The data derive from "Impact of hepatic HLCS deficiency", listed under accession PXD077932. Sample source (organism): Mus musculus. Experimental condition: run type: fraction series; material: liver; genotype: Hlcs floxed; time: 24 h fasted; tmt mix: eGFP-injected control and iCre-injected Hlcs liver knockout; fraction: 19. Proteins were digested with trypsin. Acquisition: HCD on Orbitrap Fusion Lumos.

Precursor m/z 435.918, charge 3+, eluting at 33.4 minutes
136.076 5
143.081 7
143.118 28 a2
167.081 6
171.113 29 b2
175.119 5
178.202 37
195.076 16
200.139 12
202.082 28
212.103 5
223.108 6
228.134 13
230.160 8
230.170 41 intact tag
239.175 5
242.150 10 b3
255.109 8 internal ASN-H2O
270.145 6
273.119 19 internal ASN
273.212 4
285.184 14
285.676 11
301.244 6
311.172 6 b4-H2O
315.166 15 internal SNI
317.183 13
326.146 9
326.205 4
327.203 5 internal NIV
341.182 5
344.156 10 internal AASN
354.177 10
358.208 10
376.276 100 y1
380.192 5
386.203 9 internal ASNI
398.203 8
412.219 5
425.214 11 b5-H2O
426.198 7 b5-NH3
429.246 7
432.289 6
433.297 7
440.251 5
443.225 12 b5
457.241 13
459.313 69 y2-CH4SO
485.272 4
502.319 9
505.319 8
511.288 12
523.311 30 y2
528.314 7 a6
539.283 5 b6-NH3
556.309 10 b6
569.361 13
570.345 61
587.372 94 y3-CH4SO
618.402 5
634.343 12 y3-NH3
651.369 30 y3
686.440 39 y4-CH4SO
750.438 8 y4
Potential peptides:
#1 VAASNIVQM(ox)K(tmt)	0.99
Modified residues: oxidation on M9 and a TMT 6/10/11-plex tag on K10
Molecular formula: C53[13C]4H101N14[15N]O17S
Calculated mass: 1304.7325 Da
Backbone bonds with an ion: 7 of 9
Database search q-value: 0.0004
Protein: Proteasome subunit beta type-2 (Psmb2, Q9R1P3)
Measured neutral mass: 1304.732 Da